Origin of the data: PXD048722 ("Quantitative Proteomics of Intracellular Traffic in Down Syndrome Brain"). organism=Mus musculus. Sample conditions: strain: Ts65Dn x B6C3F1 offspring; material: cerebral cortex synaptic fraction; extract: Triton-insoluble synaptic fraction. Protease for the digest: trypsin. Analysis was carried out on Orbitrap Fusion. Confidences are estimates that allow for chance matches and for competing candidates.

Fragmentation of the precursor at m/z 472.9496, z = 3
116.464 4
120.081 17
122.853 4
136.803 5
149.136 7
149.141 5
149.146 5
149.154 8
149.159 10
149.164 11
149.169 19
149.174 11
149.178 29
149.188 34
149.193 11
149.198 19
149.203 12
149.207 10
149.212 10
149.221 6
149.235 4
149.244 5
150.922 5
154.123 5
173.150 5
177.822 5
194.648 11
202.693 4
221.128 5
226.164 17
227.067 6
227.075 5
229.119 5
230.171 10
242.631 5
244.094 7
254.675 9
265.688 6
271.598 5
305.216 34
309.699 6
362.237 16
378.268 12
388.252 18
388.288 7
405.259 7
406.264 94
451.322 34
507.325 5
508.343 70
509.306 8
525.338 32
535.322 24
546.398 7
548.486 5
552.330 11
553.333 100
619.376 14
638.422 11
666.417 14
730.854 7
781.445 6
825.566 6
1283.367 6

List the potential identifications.
(+304.21)-TFIDQGK(+304.21), 98%

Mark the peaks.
[(451.322, "y1"), (226.164, "y1++"), (508.343, "y2"), (254.675, "y2++"), (406.264, "b1"), (553.333, "b2"), (666.417, "b3"), (781.445, "b4"), (619.376, "y3-NH3"), (535.322, "b2-H2O"), (378.268, "a1"), (525.338, "a2"), (638.422, "a3"), (229.119, "int. ID"), (244.094, "int. DQ"), (120.081, "imm(F)"), (305.216, "tag ion")]

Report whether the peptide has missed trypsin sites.
No missed sites.

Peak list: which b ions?
b1, b2, b3 and b4.

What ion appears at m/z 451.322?
At m/z 451.322: y1, corresponding to the last residue (K), charge 1+.

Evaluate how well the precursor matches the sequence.
The theoretical m/z is 472.9496, which gives an error of 0.0 ppm.